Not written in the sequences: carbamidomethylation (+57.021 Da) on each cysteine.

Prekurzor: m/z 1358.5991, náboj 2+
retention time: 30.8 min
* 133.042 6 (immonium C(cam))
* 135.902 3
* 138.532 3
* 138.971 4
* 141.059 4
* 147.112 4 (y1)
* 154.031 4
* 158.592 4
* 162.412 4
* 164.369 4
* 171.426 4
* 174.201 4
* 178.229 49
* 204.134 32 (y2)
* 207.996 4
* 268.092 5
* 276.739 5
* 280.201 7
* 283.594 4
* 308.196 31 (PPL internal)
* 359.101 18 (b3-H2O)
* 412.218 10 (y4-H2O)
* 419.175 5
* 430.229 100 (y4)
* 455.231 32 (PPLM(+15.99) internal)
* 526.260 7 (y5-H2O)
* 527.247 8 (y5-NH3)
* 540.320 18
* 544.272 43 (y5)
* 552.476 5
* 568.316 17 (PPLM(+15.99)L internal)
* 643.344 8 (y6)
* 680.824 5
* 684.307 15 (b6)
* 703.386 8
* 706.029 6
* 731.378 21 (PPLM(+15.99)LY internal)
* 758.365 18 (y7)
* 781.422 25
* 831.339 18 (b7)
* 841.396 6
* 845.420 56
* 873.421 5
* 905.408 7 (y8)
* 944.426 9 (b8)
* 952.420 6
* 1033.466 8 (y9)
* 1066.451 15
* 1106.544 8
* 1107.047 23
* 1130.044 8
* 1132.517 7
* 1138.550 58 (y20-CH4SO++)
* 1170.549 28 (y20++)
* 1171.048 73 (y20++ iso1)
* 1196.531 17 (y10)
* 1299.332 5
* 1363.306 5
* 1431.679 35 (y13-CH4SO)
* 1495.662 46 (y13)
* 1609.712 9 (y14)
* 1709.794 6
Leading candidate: DTCPPLM(+15.99)LYNPTTYQM(+15.99)DVNPEGK [confident, 99%]
Mods: oxidation on M7 and oxidation on M16 | Formula: C116H178N28O41S3 | Theoretical neutral mass: 2715.1866 Da | Mass error: -1.1 ppm | Matched intensity: 67% | Cleavages seen: 15 of 22 | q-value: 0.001 | Protein: Epidermal growth factor receptor (EGFR, P00533) | Location: 262-284 | Taxon: Homo sapiens | Order not fixed by the main ion series: D1-C3, P4-L6, P11-T13, P20-E21

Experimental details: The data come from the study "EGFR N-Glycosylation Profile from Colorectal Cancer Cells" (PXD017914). The biological material was derived from Homo sapiens. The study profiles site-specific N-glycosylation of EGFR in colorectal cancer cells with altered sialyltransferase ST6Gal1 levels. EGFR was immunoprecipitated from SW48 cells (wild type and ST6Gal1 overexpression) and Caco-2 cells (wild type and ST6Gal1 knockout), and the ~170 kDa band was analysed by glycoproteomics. Conditions of this sample: material: EGFR immunoprecipitate from colorectal cancer cells (in-gel digest); extract: EGFR immunoprecipitation, ~170 kDa gel band. The peptides result from digestion with trypsin. Tandem mass spectra were obtained on Orbitrap Fusion by means of HCD fragmentation.